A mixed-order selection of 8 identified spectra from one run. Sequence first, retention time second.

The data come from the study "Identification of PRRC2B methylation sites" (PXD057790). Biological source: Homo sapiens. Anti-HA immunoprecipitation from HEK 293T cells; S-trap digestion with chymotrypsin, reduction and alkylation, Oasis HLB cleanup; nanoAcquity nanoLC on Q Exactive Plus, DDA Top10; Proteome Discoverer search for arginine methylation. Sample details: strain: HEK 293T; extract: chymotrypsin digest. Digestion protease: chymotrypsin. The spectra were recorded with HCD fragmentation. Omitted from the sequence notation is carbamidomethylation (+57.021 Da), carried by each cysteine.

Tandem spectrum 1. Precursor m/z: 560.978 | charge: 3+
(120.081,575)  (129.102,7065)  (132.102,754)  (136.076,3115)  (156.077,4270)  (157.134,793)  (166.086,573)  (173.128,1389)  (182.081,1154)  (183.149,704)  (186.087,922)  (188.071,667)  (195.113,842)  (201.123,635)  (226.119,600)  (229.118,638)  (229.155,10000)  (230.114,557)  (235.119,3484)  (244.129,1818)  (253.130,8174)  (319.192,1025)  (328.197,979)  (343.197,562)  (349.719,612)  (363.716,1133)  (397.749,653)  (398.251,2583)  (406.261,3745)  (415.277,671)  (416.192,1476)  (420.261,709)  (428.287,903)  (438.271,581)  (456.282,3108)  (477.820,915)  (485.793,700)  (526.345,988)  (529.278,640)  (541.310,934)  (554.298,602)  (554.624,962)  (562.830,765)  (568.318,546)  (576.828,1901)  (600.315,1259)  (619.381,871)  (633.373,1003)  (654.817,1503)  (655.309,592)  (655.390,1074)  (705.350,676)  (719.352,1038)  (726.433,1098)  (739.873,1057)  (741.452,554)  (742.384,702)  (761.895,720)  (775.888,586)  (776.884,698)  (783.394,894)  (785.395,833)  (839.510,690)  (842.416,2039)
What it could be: {"RIQKEALGGQALYPH": "99%"}
Fragment annotation:
mz,ion
156.077,y1 +H
253.130,y2 +P
416.192,y3 +Y
529.278,y4 +L
600.315,y5 +A
785.395,y7 +GQ
842.416,y8 +G
398.251,b3 +RIQ
526.345,b4 +K
655.390,b5 +E
328.197,b5++
726.433,b6 +A
363.716,b6++
839.510,b7 +L
420.261,b7++
541.310,b10++ +GGQ
576.828,b11++ +A
633.373,b12++ +L
235.119,y2-H2O
319.192,b5-H2O++
568.318,b11-NH3++
136.076,immonium Y
Eluted at 30.2 min

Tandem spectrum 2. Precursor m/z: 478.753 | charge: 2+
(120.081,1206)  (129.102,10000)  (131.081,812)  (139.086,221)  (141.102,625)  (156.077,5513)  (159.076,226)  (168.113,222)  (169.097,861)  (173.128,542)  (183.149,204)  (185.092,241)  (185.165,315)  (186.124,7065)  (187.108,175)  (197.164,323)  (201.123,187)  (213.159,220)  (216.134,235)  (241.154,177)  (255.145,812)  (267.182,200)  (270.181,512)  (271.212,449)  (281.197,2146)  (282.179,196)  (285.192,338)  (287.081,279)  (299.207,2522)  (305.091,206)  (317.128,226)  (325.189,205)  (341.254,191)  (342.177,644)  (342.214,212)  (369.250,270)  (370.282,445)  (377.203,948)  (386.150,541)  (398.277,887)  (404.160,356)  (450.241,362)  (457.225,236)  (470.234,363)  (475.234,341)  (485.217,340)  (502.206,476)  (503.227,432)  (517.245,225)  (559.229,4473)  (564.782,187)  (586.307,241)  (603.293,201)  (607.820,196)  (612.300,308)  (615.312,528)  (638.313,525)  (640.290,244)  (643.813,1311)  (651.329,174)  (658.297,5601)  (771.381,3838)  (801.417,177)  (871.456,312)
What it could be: {"GKIVGCSVH": "99%"}
Fragment annotation:
mz,ion
156.077,y1 +H
255.145,y2 +V
342.177,y3 +S
502.206,y4 +C
559.229,y5 +G
658.297,y6 +V
771.381,y7 +I
450.241,y8++ +K
186.124,b2 +GK
299.207,b3 +I
398.277,b4 +V
640.290,y6-H2O
168.113,b2-H2O
169.097,b2-NH3
281.197,b3-H2O
282.179,b3-NH3
271.212,a3
370.282,a4
470.234,p-NH3++
185.165,int(IV-CO)
187.108,int(SV)
213.159,int(IV)
270.181,int(IVG)
287.081,int(GCS-H2O)
305.091,int(GCS)
317.128,int(VGC)
341.254,int(KIV)
404.160,int(VGCS)
Eluted at 20.6 min

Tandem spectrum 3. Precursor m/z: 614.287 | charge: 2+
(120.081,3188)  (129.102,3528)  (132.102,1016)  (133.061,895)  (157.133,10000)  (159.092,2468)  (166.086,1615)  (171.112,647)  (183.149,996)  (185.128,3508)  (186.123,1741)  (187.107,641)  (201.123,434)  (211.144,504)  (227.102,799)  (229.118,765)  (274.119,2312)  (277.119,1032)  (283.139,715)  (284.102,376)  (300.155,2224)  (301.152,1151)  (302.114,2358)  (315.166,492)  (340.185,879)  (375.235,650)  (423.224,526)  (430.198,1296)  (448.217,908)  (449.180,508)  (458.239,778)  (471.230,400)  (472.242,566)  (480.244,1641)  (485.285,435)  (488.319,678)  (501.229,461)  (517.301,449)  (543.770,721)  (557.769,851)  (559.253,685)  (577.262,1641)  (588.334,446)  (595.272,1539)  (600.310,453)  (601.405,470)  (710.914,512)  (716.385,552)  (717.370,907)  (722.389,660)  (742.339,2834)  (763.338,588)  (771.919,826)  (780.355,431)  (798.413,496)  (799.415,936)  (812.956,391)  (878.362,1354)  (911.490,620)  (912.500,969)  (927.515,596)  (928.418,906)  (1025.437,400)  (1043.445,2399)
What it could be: {"AIDWFDGKEF": "99%"}
Fragment annotation:
mz,ion
166.086,y1 +F
423.224,y3 +KE
480.244,y4 +G
595.272,y5 +D
742.339,y6 +F
928.418,y7 +W
1043.445,y8 +D
185.128,b2 +AI
300.155,b3 +D
277.119,y2-H2O
577.262,y5-H2O
1025.437,y8-H2O
157.133,a2
186.123,int(GK)
201.123,int(ID-CO)
229.118,int(ID)
274.119,int(DW-CO)
301.152,int(DGK)
302.114,int(DW)
315.166,int(GKE)
448.217,int(FDGK)
449.180,int(DWF)
120.081,immonium F
159.092,immonium W
Eluted at 53.7 min

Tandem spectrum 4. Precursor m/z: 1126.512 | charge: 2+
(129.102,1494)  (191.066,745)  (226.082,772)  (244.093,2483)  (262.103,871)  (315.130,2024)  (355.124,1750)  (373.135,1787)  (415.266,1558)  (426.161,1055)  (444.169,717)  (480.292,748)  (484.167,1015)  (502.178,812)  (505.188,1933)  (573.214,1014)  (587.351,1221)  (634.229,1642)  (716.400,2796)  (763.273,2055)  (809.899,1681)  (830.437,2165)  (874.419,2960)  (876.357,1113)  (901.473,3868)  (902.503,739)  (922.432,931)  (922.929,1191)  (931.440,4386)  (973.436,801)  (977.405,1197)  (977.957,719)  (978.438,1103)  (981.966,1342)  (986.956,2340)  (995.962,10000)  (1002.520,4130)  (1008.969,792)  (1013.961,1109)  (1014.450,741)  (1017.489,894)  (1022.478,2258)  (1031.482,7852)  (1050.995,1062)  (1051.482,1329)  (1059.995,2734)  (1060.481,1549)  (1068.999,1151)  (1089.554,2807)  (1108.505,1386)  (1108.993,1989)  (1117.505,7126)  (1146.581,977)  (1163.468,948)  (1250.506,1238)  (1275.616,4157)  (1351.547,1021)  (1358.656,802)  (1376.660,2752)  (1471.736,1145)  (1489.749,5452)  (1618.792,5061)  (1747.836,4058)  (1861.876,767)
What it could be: {"KASKTAENATSGETLEENEAGD": "99%"}
Fragment annotation:
mz,ion
191.066,y2 +GD
262.103,y3 +A
505.188,y5 +NE
634.229,y6 +E
763.273,y7 +E
876.357,y8 +L
977.405,y9 +T
1163.468,y11 +GE
1250.506,y12 +S
1351.547,y13 +T
415.266,b4
587.351,b6 +TA
716.400,b7 +E
830.437,b8 +N
901.473,b9 +A
1002.520,b10 +T
1089.554,b11 +S
1146.581,b12 +G
1275.616,b13 +E
1376.660,b14 +T
1489.749,b15 +L
1618.792,b16 +E
809.899,b16++
1747.836,b17 +E
874.419,b17++
1861.876,b18 +N
931.440,b18++
995.962,b19++ +E
1031.482,b20++ +A
1059.995,b21++ +G
244.093,y3-H2O
373.135,y4-H2O
1358.656,b14-H2O
1471.736,b15-H2O
922.432,b18-H2O++
922.929,b18-NH3++
986.956,b19-H2O++
1022.478,b20-H2O++
1050.995,b21-H2O++
1051.482,b21-NH3++
1117.505,p-H2O++
315.130,int(AEN)
444.169,int(ENEA)
502.178,int(EENE)
Eluted at 23.6 min

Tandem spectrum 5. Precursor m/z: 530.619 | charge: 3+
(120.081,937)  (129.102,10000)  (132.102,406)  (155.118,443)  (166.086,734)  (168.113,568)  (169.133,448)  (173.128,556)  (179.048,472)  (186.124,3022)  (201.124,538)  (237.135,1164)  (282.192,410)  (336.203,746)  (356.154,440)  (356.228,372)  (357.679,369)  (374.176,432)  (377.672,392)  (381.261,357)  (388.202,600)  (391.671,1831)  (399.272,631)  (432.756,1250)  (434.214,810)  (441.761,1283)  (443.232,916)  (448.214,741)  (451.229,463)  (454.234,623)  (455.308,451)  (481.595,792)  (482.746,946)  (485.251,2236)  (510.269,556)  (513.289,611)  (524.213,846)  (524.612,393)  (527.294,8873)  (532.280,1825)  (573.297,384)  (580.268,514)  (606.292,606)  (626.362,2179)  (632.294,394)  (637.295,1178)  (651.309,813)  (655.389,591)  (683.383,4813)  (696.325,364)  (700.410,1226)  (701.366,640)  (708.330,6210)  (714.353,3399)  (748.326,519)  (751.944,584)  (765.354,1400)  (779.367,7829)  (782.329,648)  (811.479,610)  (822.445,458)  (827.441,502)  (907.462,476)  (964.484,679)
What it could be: {"RLAADVGKAGAEREF": "99%"}
Fragment annotation:
mz,ion
166.086,y1 +F
451.229,y3 +RE
580.268,y4 +E
651.309,y5 +A
708.330,y6 +G
779.367,y7 +A
907.462,y8 +K
454.234,y8++
964.484,y9 +G
482.746,y9++
532.280,y10++ +V
527.294,b5
626.362,b6 +V
683.383,b7 +G
811.479,b8 +K
441.761,b9++ +A
510.269,b5-NH3
432.756,b9-H2O++
655.389,a7
524.612,p-H2O+++
186.124,int(GK)
356.228,int(VGKA)
120.081,immonium F
Eluted at 29.0 min

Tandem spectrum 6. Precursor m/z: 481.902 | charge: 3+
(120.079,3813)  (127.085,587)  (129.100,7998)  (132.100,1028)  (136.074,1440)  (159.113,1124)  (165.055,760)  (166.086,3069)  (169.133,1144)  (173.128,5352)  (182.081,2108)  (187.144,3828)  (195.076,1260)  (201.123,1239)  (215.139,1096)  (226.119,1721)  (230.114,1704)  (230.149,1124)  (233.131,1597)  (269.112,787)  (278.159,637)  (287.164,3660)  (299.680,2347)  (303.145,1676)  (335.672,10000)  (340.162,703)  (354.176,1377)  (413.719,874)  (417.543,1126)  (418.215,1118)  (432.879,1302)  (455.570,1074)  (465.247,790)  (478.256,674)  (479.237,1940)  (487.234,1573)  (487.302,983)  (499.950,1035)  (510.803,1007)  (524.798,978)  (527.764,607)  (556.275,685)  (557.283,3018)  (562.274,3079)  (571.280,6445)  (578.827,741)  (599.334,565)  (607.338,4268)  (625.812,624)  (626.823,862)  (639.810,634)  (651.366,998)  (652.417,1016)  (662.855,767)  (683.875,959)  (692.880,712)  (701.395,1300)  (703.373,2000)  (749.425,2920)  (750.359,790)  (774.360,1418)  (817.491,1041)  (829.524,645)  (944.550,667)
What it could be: {"GGRQRN(+0.98)GVMPSHF": "98%"}
Fragment annotation:
mz,ion
166.086,y1 +F
303.145,y2 +H
487.234,y4 +PS
774.360,y7 +GVM
278.159,b5++
335.672,b6++ +N(+0.98)
413.719,b8++ +GV
479.237,b9++ +M
527.764,b10++ +P
571.280,b11++ +S
639.810,b12++ +H
562.274,b11-H2O++
120.079,immonium F
Eluted at 27.7 min

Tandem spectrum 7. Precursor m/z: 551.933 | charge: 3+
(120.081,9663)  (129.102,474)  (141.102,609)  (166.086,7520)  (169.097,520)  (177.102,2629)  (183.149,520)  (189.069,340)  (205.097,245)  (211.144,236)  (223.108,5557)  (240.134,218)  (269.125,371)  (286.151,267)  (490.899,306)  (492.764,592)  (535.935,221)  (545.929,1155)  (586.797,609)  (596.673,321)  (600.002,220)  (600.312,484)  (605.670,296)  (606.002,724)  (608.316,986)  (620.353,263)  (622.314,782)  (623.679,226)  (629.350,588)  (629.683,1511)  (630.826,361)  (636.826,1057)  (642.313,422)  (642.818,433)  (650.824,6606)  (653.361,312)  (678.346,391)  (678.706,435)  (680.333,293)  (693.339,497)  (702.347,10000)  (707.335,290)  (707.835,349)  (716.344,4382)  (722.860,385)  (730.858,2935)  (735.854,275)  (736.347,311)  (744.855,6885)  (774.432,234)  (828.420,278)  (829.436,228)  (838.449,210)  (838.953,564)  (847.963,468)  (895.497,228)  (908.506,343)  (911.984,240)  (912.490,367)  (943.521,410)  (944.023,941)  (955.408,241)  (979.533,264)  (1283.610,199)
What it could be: {"ERIGSGVERMGAGMGF": "99%"}
Fragment annotation:
mz,ion
166.086,y1 +F
223.108,y2 +G
955.408,y9
286.151,b2 +ER
600.312,b6
828.420,b8 +VE
492.764,b9++ +R
586.797,b11++ +MG
622.314,b12++ +A
650.824,b13++ +G
716.344,b14++ +M
744.855,b15++ +G
205.097,y2-H2O
269.125,b2-NH3
1283.610,b13-NH3
642.313,b13-NH3++
707.335,b14-H2O++
707.835,b14-NH3++
735.854,b15-H2O++
736.347,b15-NH3++
545.929,p-H2O+++
189.069,int(MG)
120.081,immonium F
642.818,b13-NH3++ M+1
Eluted at 41.4 min

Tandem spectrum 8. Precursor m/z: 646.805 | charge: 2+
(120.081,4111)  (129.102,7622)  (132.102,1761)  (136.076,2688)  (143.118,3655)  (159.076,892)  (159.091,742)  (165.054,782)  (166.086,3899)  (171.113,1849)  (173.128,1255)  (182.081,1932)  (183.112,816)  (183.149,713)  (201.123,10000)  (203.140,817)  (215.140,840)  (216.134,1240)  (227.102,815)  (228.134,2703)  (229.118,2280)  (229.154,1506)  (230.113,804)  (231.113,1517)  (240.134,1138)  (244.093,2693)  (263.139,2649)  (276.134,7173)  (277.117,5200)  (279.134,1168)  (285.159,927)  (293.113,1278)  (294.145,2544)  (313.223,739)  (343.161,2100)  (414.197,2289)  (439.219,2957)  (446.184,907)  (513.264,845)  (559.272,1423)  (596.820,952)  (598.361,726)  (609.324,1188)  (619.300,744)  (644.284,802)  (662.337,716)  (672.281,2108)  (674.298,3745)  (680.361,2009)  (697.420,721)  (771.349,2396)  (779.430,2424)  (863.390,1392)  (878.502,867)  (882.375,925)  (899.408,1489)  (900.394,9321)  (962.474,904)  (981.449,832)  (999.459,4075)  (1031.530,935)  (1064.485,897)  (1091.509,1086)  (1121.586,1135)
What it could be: {"DISKDDPEVQF": "99%"}
Fragment annotation:
mz,ion
166.086,y1 +F
294.145,y2 +Q
1064.485,y9
229.118,b2 +DI
559.272,b5 +SKD
674.298,b6 +D
771.349,b7 +P
900.394,b8 +E
999.459,b9 +V
276.134,y2-H2O
277.117,y2-NH3
882.375,b8-H2O
981.449,b9-H2O
201.123,a2
446.184,int(SKDD)
120.081,immonium F
Eluted at 39.4 min